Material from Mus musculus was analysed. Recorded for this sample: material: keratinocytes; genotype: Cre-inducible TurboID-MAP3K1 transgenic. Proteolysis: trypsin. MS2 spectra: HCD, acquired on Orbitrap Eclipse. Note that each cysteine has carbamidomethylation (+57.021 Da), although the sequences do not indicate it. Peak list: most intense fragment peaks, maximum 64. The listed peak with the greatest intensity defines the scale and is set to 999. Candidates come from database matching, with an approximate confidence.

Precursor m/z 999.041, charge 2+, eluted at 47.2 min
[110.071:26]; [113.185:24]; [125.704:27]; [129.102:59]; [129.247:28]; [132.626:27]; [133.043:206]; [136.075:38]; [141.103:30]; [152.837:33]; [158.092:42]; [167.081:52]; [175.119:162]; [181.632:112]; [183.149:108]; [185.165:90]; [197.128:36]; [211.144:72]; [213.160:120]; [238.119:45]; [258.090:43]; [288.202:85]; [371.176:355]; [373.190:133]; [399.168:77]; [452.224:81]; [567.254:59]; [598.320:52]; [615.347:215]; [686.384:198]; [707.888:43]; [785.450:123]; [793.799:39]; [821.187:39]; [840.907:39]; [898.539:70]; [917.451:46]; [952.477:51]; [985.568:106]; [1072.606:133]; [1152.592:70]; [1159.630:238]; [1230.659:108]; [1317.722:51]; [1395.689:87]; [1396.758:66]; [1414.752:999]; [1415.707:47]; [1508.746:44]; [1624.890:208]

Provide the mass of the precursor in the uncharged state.
1996.067 Da. Working: subtract the proton mass 1.00728 from the m/z, then multiply by 2.

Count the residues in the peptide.
The peptide is 19 residues long.

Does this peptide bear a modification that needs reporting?
None to report.

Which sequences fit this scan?
1) VICPLPSASSSIVAPTELR (very high)

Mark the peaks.
y_1 +R 175.12, y_2 +L 288.20, y_5 +PTE 615.35, y_6 +A 686.38, y_7 +V 785.45, y_8 +I 898.54, y_9 +S 985.57, y_10 +S 1072.61, y_11 +S 1159.63, y_12 +A 1230.66, y_14 +PS 1414.75, y_14²⁺ 707.89, y_16 +PL 1624.89, b_2 +VI 213.16, b_3 +C 373.19, y_1-NH3 158.09, y_5-NH3 598.32, a_2 185.17, int PL-CO 183.15, int PL 211.14, int CP 258.09, int ICP 371.18, immonium C(cam) 133.04